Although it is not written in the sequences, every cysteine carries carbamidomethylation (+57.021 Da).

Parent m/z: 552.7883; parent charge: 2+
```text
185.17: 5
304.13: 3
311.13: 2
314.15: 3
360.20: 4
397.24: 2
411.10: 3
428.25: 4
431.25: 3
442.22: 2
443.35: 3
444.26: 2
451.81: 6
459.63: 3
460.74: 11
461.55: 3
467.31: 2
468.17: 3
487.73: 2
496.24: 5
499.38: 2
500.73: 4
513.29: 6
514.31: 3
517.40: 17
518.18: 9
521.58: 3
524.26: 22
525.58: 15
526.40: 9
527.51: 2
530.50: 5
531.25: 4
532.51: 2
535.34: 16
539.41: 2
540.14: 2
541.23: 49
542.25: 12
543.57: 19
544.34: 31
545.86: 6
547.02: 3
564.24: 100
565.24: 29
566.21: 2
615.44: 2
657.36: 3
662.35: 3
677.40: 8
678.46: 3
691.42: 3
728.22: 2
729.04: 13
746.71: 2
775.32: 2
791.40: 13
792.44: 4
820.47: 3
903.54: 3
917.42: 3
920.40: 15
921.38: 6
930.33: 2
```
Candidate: ALENIPYER [very high]
Mods: none | Theoretical neutral mass: 1103.5611 Da | Mass error: +0.8 ppm | Explained intensity: 63% | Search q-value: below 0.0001 | Protein's organism: Eubacterium limosum
Interpreted peaks:
```text
185.17: 5 b2
304.13: 3 y2
311.13: 2 ?
314.15: 3 b3
360.20: 4 ?
397.24: 2 ?
411.10: 3 b4-NH3
428.25: 4 b4
431.25: 3 ?
442.22: 2 ?
443.35: 3 ?
444.26: 2 ?
451.81: 6 ?
459.63: 3 ?
460.74: 11 y7++
461.55: 3 ?
467.31: 2 y3
468.17: 3 ?
487.73: 2 ?
496.24: 5 ?
499.38: 2 ?
500.73: 4 ?
513.29: 6 a5
514.31: 3 ?
517.40: 17 y8++
518.18: 9 ?
521.58: 3 ?
524.26: 22 b5-NH3
525.58: 15 ?
526.40: 9 ?
527.51: 2 ?
530.50: 5 ?
531.25: 4 ?
532.51: 2 ?
535.34: 16 ?
539.41: 2 ?
540.14: 2 ?
541.23: 49 b5
542.25: 12 b5 iso1
543.57: 19 precursor-H2O++
544.34: 31 ?
545.86: 6 ?
547.02: 3 ?
564.24: 100 y4
565.24: 29 y4 iso1
566.21: 2 ?
615.44: 2 ?
657.36: 3 ?
662.35: 3 ?
677.40: 8 y5
678.46: 3 y5 iso1
691.42: 3 ?
728.22: 2 ?
729.04: 13 ?
746.71: 2 ?
775.32: 2 ?
791.40: 13 y6
792.44: 4 y6 iso1
820.47: 3 ?
903.54: 3 ?
917.42: 3 ?
920.40: 15 y7
921.38: 6 y7 iso1
930.33: 2 ?
```

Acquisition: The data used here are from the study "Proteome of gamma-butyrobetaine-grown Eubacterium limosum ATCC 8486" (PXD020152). The origin of the sample is Eubacterium limosum. Proteome of Eubacterium limosum grown on gamma-butyrobetaine to identify enzymes for its demethylation. Four biological replicate cultures were analyzed; comparison to lactate-grown cells comes from earlier datasets. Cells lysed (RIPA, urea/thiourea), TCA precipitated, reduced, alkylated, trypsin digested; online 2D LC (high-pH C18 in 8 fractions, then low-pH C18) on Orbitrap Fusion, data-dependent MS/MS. Sample conditions: strain: ATCC 8486; genome: CP019962.1; material: cells; treatment: gamma-butyrobetaine as growth substrate; dose: 50 mM; medium: defined anaerobic low salt medium. The digesting enzyme was trypsin. Instrument of acquisition: Orbitrap Fusion. MS2 resolution: low (0.5 m/z tolerance).